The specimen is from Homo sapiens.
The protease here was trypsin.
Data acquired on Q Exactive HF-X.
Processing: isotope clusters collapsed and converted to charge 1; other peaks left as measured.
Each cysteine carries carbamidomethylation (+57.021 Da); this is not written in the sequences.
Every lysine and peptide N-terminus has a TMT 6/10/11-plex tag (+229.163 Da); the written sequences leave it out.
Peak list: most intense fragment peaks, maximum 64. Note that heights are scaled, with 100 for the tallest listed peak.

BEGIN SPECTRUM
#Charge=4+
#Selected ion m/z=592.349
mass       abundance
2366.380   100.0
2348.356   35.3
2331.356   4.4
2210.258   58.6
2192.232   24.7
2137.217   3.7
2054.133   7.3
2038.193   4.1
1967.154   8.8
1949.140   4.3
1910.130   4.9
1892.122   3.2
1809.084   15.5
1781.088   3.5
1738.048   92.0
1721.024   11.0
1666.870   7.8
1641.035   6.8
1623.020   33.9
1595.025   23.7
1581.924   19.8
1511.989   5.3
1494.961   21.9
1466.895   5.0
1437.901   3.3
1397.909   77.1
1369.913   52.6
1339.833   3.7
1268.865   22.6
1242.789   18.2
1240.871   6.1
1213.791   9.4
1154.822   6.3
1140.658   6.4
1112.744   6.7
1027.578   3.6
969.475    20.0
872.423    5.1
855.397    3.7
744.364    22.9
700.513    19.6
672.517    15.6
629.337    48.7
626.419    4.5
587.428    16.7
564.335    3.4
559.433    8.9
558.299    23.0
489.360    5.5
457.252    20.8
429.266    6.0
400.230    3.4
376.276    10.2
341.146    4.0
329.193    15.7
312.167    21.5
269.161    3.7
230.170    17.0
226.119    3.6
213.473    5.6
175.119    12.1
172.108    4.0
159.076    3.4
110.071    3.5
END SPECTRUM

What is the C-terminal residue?
Arginine (R).

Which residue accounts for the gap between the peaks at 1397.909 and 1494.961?
The gap comes to 97.052. The residue that fits is proline (P), residue mass 97.053.

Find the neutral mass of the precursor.
The calculation (m/z − 1.00728) × 4 returns 2365.367 Da.

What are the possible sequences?
- KLPKNEPQN(+0.98)ATGAPGR [0.99]

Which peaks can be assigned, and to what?
TG internal 159.076
y1 175.119
PQ internal 226.119
intact tag 230.170
y3-NH3 312.167
y3 329.193
NEP internal 341.146
y4 400.230
y5 457.252
y6 558.299
a1 559.433
b1 587.428
b5-NH3(2+) 626.419
y7 629.337
a2 672.517
b2 700.513
y8 744.364
y9-NH3 855.397
y9 872.423
y10 969.475
b4 1154.822
a5 1240.871
b5 1268.865
a6 1369.913
b6 1397.909
b7 1494.961
a8 1595.025
b8 1623.020
y14 1666.870
b9-NH3 1721.024
b9 1738.048
a10 1781.088
b10 1809.084
b11-H2O 1892.122
b11 1910.130
b12-H2O 1949.140
b12 1967.154
b13 2038.193
precursor 2366.380

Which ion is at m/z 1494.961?
m/z 1494.961 = b7; the first 7 residues (KLPKNEP), charge 1+.

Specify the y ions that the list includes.
y1, y3, y4, y5, y6, y7, y8, y9, y10 and y14.

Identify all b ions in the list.
b1, b2, b4, b5, b6, b7, b8, b9, b10, b11, b12 and b13.

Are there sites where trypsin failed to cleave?
n = 2; after K1 and K4.